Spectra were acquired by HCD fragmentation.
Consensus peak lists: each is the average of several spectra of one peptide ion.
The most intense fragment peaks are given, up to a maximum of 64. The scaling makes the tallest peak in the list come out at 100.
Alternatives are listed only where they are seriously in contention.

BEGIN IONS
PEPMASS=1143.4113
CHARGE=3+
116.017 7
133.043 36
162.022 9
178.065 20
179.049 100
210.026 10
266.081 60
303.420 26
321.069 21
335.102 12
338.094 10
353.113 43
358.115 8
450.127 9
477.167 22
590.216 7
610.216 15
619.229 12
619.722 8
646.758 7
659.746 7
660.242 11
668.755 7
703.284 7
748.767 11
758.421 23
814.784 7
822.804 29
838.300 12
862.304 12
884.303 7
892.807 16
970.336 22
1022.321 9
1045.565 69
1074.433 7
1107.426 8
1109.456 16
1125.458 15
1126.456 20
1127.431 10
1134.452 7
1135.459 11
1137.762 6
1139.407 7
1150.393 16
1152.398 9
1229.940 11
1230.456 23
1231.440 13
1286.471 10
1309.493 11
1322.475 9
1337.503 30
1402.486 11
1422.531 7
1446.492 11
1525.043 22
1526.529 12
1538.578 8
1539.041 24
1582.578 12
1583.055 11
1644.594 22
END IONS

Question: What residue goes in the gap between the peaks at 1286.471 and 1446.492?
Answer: For a gap of 160.021, the match is cysteine (C) with carbamidomethylation, with residue mass 160.031.

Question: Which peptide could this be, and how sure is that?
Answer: {"C(cam)C(cam)RPQC(cam)C(cam)QSVC(cam)C(cam)QPTC(cam)C(cam)RPSC(cam)C(cam)ISSC(cam)": 0.99}

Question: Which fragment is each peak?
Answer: 133.043 [a1], 179.049 [y1], 266.081 [y2], 321.069 [b2], 335.102 [y3-H2O], 353.113 [y3], 477.167 [b3], 610.216 [b9-H2O++], 619.229 [b9++], 619.722 [b9++ M+1], 659.746 [b10-H2O++], 660.242 [b10-NH3++], 668.755 [b10++], 748.767 [b11++], 822.804 [y13++], 862.304 [b6], 884.303 [b13-NH3++], 892.807 [b13++], 970.336 [y8], 1022.321 [b7], 1126.456 [y9], 1137.762 [precursor-NH3+++], 1150.393 [b8], 1229.940 [b18++], 1230.456 [b18++ M+1], 1286.471 [y10], 1446.492 [y11], 1538.578 [b23++], 1644.594 [y13]